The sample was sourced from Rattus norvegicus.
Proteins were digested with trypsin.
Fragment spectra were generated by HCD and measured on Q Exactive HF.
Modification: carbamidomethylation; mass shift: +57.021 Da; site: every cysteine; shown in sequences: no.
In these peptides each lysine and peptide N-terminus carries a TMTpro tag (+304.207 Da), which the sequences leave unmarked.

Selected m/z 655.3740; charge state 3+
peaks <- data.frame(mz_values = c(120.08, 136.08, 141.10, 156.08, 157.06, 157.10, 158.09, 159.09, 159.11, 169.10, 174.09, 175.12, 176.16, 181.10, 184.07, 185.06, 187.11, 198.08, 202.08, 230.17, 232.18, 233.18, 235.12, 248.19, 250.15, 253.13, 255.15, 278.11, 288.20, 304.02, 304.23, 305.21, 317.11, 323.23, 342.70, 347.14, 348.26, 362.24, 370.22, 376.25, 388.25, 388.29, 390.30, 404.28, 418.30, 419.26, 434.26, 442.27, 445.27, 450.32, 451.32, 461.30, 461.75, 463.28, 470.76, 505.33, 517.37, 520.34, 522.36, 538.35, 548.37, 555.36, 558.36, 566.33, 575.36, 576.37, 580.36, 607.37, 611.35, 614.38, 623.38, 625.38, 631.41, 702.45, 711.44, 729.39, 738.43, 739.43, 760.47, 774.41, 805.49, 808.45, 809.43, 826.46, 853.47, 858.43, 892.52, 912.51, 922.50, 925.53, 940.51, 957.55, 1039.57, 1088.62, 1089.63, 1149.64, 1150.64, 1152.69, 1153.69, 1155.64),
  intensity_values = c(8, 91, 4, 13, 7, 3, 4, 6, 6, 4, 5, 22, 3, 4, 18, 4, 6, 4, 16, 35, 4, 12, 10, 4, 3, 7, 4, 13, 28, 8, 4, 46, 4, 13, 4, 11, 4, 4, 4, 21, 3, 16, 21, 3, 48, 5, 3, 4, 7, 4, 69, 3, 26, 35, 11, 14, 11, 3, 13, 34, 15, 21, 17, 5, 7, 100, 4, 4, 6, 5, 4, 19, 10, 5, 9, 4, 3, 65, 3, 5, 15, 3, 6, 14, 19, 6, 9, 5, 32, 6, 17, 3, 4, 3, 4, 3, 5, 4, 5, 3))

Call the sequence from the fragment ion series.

Precursor at m/z 655.3740 and 3+, hence neutral mass 1963.100 Da.

y fragments, read from the C-terminus, starting with one water and one proton (19.018):
y1 451.32: +432.30 = K(+304.21)
y2 538.35: +87.03 = S
y3 625.38: +87.03 = S
y5 826.46: +201.08 = maybe N + S; order not shown
y6 925.53: +99.07 = V
MH+ - last y ion: 1038.58 = a gap of unknown composition

b ions in order from the N-terminus, measured from a proton (1.007):
b1 376.25: +375.24 = A with the terminal +304.21
b2 463.28: +87.03 = S
b3 576.37: +113.09 = L/I
b4 739.43: +163.06 = Y
b5 853.47: +114.04 = N
b6 940.51: +87.04 = S
b7 1039.57: +99.06 = V

Putting the steps together: ASLYNSVV<gap 201.08>SSK. This is not a full sequence. Read L as L or I.

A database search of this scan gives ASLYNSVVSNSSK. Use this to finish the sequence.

201.08: SN, 201.075 by calculation
Whole peptide: calculated 1963.087 Da, measured 1963.100.

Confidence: 90%
What each peak is: 451.32 -> y1 | 538.35 -> y2 | 625.38 -> y3 | 370.22 -> y4++ | 826.46 -> y5 | 925.53 -> y6 | 376.25 -> b1 | 463.28 -> b2 | 576.37 -> b3 | 739.43 -> b4 | 853.47 -> b5 | 940.51 -> b6 | 1039.57 -> b7 | 520.34 -> y2-H2O | 607.37 -> y3-H2O | 808.45 -> y5-H2O | 809.43 -> y5-NH3 | 445.27 -> b2-H2O | 558.36 -> b3-H2O | 922.50 -> b6-H2O | 348.26 -> a1 | 548.37 -> a3 | 711.44 -> a4 | 912.51 -> a6 | 159.11 -> SV-CO internal | 169.10 -> SV-H2O internal | 174.09 -> NS-CO internal | 184.07 -> NS-H2O internal | 187.11 -> SV internal | 202.08 -> NS internal | 278.11 -> YN internal | 136.08 -> Imm-Y | 305.21 -> intact tag